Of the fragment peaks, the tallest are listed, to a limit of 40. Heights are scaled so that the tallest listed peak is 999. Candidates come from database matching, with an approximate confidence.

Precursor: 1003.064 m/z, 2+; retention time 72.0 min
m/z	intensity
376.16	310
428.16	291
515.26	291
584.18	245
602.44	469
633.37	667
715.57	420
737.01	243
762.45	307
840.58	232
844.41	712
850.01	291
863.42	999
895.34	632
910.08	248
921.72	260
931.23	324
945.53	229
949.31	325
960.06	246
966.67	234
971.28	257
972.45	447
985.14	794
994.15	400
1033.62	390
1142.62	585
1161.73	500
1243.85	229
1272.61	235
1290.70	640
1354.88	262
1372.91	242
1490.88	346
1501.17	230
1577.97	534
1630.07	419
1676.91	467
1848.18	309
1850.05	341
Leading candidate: [+229.1629]-VVSSIEQK[+42.0106]TEGAEK[+229.1629] [99%]
Explained intensity: 68% | From protein: 14-3-3 protein zeta/delta (YWHAZ, P63104) | Measured neutral mass: 2004.113 Da
Explained peaks:
m/z 376.16: y1
m/z 428.16: b2
m/z 515.26: b3
m/z 584.18: b4-H2O
m/z 602.44: b4
m/z 633.37: y4
m/z 715.57: b5
m/z 737.01: y11-H2O 2+
m/z 762.45: y5
m/z 844.41: b6
m/z 863.42: y6
m/z 972.45: b7
m/z 994.15: parent-H2O 2+
m/z 1033.62: y7
m/z 1142.62: b8
m/z 1161.73: y8
m/z 1243.85: b9
m/z 1272.61: y9-H2O
m/z 1290.70: y9
m/z 1354.88: b10-H2O
m/z 1372.91: b10
m/z 1490.88: y11
m/z 1577.97: y12
m/z 1630.07: b13
m/z 1676.91: y13

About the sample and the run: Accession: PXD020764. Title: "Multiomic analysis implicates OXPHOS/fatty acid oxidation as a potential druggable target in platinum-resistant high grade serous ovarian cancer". Taxonomy: Homo sapiens. Sample details: material: cells; health: high grade serous ovarian cancer; extract: acetyl-lysine peptide enrichment (acetylome); multiplexed conditions: cell line pairs (platinum-sensitive and resistant), carboplatin 8 h, 24 h or vehicle, plus bridge channel. The protein sample was treated with trypsin for digestion. Instrument: Orbitrap Fusion; fragmentation: CID. Fragments were measured at unit resolution, so match them within 0.5 m/z.